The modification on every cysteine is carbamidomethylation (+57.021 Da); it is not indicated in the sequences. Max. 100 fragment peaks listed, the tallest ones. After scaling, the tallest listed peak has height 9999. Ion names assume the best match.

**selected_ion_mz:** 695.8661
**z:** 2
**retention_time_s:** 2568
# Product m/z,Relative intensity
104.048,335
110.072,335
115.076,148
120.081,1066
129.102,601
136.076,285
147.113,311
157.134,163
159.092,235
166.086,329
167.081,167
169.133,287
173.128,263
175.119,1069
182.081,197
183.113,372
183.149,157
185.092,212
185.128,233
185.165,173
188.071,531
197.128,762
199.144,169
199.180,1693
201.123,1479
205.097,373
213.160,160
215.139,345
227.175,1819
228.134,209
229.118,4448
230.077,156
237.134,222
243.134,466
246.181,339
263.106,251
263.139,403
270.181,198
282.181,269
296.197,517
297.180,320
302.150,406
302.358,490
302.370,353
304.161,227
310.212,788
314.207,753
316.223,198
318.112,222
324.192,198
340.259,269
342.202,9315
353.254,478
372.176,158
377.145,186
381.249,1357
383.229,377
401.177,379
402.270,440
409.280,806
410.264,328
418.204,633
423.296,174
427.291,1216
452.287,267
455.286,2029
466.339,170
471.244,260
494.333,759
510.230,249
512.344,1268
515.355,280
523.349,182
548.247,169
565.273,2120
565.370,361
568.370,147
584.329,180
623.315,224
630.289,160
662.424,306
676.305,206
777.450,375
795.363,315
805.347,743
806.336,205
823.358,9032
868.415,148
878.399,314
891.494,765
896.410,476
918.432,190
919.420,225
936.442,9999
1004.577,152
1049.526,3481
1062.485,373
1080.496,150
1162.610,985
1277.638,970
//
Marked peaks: 120.081 immonium F, 175.119 y1, 199.180 internal LL-CO, 201.123 a2, 215.139 internal IE-CO, 227.175 internal LL, 229.118 b2, 243.134 internal IE, 304.161 y2, 314.207 a3, 324.192 b3-H2O, 340.259 internal LLI, 342.202 b3, 372.176 internal IEE, 401.177 y3-NH3, 418.204 y3, 427.291 a4, 455.286 b4, 548.247 y4-NH3, 565.273 y4, 568.370 b5, 676.305 y5-H2O, 805.347 y6-H2O, 806.336 y6-NH3, 823.358 y6, 918.432 y7-H2O, 919.420 y7-NH3, 936.442 y7, 1049.526 y8, 1162.610 y9, 1277.638 y10
Putative peptide: IDLLIEEFNER
Est. probability: 99%
Next best: -
Mods: none
Formula: C62H99N15O21
Error: +2.6 ppm
Bonds covered: 9 of 10
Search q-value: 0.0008
Residues the ladder does not order: none

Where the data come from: The sample originates from Legionella pneumophila. Digestion of the proteins employed trypsin. Fragmentation by HCD; spectra measured on Q Exactive.